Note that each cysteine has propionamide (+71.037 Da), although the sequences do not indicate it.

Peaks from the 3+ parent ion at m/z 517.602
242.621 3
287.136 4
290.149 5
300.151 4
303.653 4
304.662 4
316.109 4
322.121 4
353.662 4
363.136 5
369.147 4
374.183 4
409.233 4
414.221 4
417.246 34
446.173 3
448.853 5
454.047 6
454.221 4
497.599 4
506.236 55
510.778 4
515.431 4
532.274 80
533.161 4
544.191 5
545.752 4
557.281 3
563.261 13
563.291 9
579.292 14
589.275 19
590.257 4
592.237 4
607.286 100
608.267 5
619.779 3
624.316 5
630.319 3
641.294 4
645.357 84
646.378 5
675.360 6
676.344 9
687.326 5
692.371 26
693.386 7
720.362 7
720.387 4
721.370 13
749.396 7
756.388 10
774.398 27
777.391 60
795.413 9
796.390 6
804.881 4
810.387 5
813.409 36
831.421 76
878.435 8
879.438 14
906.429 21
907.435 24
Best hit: YRADTLGELDLER (99%)
Formula: C66H107N19O24
Cleavages seen: 8 of 12
Neutral mass: 1549.784 Da
Residues the ladder does not order: Y1-D4, E12-R13
Peak identities:
mz,ion
287.136,y2-NH3
374.183,b3-NH3
417.246,y3
506.236,b4
532.274,y4
579.292,a5
589.275,b5-H2O
590.257,b5-NH3
607.286,b5
624.316,b11^2
645.357,y5
692.371,a6
720.362,b6
749.396,a7
756.388,y6-H2O
774.398,y6
777.391,b7
813.409,y7-H2O
831.421,y7
878.435,a8
906.429,b8
907.435,b8 iso1

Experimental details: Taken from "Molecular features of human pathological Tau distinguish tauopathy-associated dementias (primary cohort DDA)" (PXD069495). Taxon: Homo sapiens. Conditions of this sample: material: cerebral cortex; clinical group: Alzheimer disease; extract: sarkosyl-insoluble fraction. Cleaved with trypsin. The measurements were made on timsTOF Pro.